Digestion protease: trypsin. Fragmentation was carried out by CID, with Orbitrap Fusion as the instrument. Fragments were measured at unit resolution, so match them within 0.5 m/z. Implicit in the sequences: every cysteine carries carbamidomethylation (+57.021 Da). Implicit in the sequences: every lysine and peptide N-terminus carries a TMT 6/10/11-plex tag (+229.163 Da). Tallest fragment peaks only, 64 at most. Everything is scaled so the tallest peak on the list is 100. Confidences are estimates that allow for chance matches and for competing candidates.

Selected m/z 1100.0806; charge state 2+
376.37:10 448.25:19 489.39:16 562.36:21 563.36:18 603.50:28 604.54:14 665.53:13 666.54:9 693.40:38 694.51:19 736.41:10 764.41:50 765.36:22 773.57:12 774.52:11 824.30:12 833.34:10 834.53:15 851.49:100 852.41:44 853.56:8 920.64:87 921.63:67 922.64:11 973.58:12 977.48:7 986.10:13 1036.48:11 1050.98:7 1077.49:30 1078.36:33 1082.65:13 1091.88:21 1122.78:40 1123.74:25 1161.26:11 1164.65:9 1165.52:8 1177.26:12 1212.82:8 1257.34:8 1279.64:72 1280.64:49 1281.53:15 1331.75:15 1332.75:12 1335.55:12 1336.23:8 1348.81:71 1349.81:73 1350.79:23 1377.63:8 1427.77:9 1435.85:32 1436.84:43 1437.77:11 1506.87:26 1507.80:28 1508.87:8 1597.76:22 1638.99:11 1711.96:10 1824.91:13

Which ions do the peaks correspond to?
376.37,y1 +K
489.39,y2 +L
603.50,y3 +N
773.57,y5 +GI
920.64,y6 +F
1122.78,y8 +SD
1348.81,y10 +PE
1435.85,y11 +S
1506.87,y12 +A
448.25,b2 +AF
562.36,b3 +N
693.40,b4 +M
764.41,b5 +A
851.49,b6 +S
1077.49,b8 +PE
1164.65,b9 +S
1279.64,b10 +D
1331.75,y10-NH3
833.34,b6-H2O
834.53,b6-NH3
736.41,a5
604.54,y3 M+1
694.51,b4 M+1
765.36,b5 M+1
852.41,b6 M+1
1123.74,y8 M+1
1165.52,b9 M+1
1280.64,b10 M+1
1332.75,y10-NH3 M+1
1349.81,y10 M+1
1507.80,y12 M+1

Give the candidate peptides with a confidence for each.
AFNMASPESDFGINLK
Estimated confidence: near certain, 99%